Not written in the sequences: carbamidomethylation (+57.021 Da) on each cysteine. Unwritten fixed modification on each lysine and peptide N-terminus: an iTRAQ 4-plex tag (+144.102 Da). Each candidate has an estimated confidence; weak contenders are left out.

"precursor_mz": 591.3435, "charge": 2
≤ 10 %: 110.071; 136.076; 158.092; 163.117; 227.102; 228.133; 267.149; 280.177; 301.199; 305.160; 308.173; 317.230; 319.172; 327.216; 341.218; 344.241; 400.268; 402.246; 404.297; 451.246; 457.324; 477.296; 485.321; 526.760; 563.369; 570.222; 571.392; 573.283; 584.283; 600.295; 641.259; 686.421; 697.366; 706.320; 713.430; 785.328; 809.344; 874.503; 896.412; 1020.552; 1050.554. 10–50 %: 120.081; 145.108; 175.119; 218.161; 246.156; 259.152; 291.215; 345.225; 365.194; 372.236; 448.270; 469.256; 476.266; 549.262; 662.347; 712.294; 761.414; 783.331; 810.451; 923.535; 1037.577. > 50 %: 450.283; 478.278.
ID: NLLIDFFR
Estimated probability: 99%
Calculated mass: 1180.6726 Da
Error: -0.2 ppm
Explained intensity: 24%
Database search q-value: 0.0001
Protein: Ribosome production factor 2 homolog (Rpf2, Q9JJ80)
Location: 161-168
Taxon: Mus musculus
Neutral mass: 1180.672 Da
Stretches of unproven order: none
Fragment assignments: 175.119 is y1; 469.256 is y3; 584.283 is y4; 697.366 is y5; 810.451 is y6; 923.535 is y7; 259.152 is b1; 372.236 is b2; 485.321 is b3; 713.430 is b5; 158.092 is y1-NH3; 305.160 is y2-NH3; 451.246 is y3-H2O; 344.241 is a2; 457.324 is a3; 120.081 is Imm-F; 145.108 is intact tag

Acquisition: Taxon: Mus musculus. Recorded for this sample: material: sperm; itraq mix: Cmtm4 knockout and wild type. The proteins were cleaved with trypsin. Instrument of acquisition: Q Exactive.